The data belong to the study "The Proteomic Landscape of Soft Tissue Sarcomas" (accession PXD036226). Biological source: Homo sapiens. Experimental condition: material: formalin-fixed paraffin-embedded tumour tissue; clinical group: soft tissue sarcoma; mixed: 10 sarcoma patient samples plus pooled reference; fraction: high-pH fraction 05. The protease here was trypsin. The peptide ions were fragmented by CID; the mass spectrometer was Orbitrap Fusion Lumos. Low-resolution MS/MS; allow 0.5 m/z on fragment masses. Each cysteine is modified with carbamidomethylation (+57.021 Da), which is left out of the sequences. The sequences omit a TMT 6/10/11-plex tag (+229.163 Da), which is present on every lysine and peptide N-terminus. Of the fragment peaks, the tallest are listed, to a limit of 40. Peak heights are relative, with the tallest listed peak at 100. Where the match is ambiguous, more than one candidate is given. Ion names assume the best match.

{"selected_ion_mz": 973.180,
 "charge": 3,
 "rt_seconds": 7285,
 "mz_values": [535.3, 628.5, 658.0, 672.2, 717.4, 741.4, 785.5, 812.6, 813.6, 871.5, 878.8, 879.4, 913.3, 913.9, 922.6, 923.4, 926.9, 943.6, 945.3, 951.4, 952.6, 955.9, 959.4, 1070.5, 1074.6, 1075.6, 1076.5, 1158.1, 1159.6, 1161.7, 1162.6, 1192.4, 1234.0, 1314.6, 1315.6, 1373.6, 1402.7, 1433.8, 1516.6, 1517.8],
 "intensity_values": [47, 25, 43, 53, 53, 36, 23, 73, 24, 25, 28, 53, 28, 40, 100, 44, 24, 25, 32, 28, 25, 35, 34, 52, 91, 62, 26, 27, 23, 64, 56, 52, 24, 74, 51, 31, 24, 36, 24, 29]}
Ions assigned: 535.3 (y4); 628.5 (b4); 658.0 (y11++); 672.2 (y5); 741.4 (b5); 785.5 (y6); 812.6 (b6); 813.6 (b6 13C); 878.8 (y15++); 913.3 (y16-H2O++); 922.6 (y16++); 1070.5 (y9); 1074.6 (b8); 1075.6 (b8 13C); 1161.7 (b9); 1162.6 (b9 13C); 1192.4 (b20++); 1314.6 (y11); 1315.6 (y11 13C)
Rank 1: TLALLAFDSPEESPFGDLLHTMQR
Confidence: 0.99
Other candidates: nothing close
Theoretical neutral mass: 2916.4894 Da | Backbone bonds with an ion: 10 of 23 | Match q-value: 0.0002 | From protein: Glucose-induced degradation protein 8 homolog (GID8, Q9NWU2) | Protein positions: 146-169 | Organism: Homo sapiens | Stretches of unproven order: T1-L4, F7-D8, P10-S13, P14-F15, G16-L18, T21-R24